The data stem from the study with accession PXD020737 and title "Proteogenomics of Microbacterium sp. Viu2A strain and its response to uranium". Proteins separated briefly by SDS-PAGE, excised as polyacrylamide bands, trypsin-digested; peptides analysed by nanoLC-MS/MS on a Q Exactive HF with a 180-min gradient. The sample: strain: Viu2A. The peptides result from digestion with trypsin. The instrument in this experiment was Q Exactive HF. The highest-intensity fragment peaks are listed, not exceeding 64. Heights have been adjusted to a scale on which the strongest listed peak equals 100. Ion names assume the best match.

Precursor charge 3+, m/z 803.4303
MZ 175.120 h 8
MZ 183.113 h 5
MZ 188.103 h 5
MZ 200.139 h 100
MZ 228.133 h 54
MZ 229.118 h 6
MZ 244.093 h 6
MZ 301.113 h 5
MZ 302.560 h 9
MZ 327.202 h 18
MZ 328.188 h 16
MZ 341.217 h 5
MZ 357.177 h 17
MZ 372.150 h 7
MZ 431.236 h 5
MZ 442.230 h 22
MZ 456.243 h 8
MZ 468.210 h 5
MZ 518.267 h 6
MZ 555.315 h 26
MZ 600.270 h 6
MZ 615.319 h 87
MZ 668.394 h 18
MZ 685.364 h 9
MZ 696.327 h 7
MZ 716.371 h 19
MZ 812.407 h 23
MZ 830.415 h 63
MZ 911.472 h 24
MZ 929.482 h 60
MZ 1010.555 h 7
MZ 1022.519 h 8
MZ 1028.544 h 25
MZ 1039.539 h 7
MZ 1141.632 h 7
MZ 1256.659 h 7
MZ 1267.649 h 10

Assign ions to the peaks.
y1 175.12 | y5 431.24 | y6 518.27 | y7 615.32 | y8 716.37 | y9 830.42 | y10 929.48 | y11 1028.54 | y12 1141.63 | y13 1256.66 | y14^2 685.36 | b2 228.13 | b3 327.20 | b4 442.23 | b5 555.32 | b6 668.39 | b8 911.47 | b10 1039.54 | b12 1267.65 | y9-18 812.41 | y10-18^2 456.24 | b10-17 1022.52 | a2 200.14 | int DL 229.12 | int NE 244.09 | int NEG 301.11 | int IVD 328.19 | int LIN 341.22 | int INE 357.18 | int NEGA 372.15

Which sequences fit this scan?
NIVDLINEGAIDIVVNTPSGGAAR 99%

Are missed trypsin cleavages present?
Missed sites: 0.

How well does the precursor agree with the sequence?
Calc. m/z 803.4308, error -0.7 ppm.